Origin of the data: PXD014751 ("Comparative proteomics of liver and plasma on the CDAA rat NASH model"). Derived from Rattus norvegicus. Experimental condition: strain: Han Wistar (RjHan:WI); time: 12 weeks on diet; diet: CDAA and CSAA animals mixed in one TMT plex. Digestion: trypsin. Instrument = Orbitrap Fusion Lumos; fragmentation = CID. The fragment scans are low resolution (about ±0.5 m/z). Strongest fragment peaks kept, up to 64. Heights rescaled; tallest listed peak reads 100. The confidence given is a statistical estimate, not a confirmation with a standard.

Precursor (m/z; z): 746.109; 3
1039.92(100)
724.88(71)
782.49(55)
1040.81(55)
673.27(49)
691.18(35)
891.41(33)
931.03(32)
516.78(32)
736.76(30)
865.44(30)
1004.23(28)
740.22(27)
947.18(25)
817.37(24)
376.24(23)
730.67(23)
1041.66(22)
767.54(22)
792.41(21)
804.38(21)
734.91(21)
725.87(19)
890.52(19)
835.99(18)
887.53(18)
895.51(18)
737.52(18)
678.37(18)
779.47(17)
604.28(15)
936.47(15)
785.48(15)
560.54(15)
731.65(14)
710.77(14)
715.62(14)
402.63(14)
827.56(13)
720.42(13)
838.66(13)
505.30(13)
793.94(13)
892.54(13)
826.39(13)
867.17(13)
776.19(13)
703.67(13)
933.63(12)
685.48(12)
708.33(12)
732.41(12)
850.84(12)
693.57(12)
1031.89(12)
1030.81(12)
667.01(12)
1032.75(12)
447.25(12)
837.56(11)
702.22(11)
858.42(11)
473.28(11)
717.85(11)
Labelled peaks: 376.24 = y1 +K[TMT6plex] | 447.25 = y2 +A | 933.63 = y4 +EK[TMT6plex] | 516.78 = y5^2 +V | 782.49 = y10^2 | 890.52 = y12^2 +TD | 947.18 = y13^2 +L | 673.27 = b4 | 891.41 = b6 +AF | 895.51 = b12^2 | 931.03 = b13^2 +A | 892.54 = b6+i
Best hit: [TMT6plex]-NLTDAFLAEVEK[TMT6plex]AK[TMT6plex]
Est. probability: 99%
Next best: nothing close
Modifications: a TMT 6/10/11-plex tag on the N-terminus, a TMT 6/10/11-plex tag on K12 and a TMT 6/10/11-plex tag on K14; Elemental formula: C93[13C]12H173N20[15N]3O29; Theoretical neutral mass: 2235.3083 Da; Share of listed intensity explained: 24%; Backbone bonds with an ion: 8 of 13; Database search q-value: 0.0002; Residues the ladder does not order: T3-D4, A5-F6, L7-E9, E11-K12